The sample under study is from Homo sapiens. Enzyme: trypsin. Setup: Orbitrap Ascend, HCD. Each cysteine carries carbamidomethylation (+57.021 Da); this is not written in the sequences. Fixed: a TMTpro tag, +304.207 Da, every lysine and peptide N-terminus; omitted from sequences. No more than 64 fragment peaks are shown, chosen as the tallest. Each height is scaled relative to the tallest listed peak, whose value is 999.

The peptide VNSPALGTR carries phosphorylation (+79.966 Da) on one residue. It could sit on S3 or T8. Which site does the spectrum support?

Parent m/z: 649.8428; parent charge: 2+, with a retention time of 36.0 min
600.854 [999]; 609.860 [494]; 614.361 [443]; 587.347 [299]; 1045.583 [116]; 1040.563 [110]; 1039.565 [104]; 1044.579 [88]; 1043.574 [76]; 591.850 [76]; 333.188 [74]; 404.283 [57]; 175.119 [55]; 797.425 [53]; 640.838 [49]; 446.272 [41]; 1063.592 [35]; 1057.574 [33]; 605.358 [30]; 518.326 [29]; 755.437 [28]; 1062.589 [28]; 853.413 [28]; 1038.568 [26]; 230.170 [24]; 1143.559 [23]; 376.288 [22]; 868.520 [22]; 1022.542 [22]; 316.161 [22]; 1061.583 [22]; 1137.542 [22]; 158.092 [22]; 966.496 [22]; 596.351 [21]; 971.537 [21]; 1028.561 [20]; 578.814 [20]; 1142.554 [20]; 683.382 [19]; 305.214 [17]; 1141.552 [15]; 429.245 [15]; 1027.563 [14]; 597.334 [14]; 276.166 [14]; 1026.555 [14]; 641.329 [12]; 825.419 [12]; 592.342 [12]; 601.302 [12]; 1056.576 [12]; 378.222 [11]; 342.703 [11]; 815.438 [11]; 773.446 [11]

Modified at S3: VNS(ph)PALGTR. The ion evidence from y3 at 333.188, y4 at 446.272 and y6 at 614.361 matches a modified S3 and not a modification on T8.

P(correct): 99%
Annotation:
ion	m/z
precursor-H3PO4++	600.854
y6	614.361
b3-H3PO4	587.347
y3	333.188
b1	404.283
y1	175.119
y8-H3PO4	797.425
precursor-H2O++	640.838
y4	446.272
b2	518.326
b5-H3PO4	755.437
b5	853.413
a1	376.288
b6-H3PO4	868.520
y3-NH3	316.161
y1-NH3	158.092
b6	966.496
y6-H2O	596.351
y7-H3PO4	683.382
tag ion	305.214
y4-NH3	429.245
y6-NH3	597.334
y2	276.166
precursor-NH3++	641.329
a5	825.419